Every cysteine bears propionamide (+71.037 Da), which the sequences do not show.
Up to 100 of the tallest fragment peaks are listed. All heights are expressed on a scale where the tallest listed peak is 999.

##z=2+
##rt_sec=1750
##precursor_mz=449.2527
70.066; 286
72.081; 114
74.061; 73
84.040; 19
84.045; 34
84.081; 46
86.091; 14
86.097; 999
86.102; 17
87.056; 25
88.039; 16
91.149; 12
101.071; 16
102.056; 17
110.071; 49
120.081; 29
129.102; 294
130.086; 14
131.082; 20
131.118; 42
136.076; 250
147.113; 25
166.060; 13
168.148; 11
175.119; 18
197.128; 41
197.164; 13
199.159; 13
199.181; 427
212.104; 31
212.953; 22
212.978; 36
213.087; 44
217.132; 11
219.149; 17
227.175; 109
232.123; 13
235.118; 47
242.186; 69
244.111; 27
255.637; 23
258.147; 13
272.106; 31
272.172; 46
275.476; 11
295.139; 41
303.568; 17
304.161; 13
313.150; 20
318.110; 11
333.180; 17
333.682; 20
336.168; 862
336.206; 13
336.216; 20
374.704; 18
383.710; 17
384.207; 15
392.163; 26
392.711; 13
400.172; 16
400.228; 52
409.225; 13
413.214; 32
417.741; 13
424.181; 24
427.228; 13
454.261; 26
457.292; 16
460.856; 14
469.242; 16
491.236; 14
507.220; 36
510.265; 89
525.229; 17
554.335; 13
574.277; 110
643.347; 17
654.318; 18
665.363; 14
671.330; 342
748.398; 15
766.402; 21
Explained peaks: 70.066 imm. P; 84.045 imm. Q-NH3; 86.097 imm. L/I; 101.071 imm. Q; 175.119 y1; 199.181 a2; 227.175 b2; 244.111 int(PC-CO); 272.106 int(PC); 272.172 y2; 336.168 y5++; 392.711 y6++; 400.228 y3; 574.277 y4; 671.330 y5
First choice: LLPCQPR
Match confidence: confident, 99%
Theoretical neutral mass: 896.4902 Da
Mass error: +0.7 ppm
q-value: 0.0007
Order taken from the database: none

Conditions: The sample analysed here came from Bos taurus. Sample details: strain: German Holstein; material: kidney cortex and medulla; medium: total mixed ration, 15% crude protein. The protease here was trypsin. The experiment used Q Exactive HF as its mass spectrometer.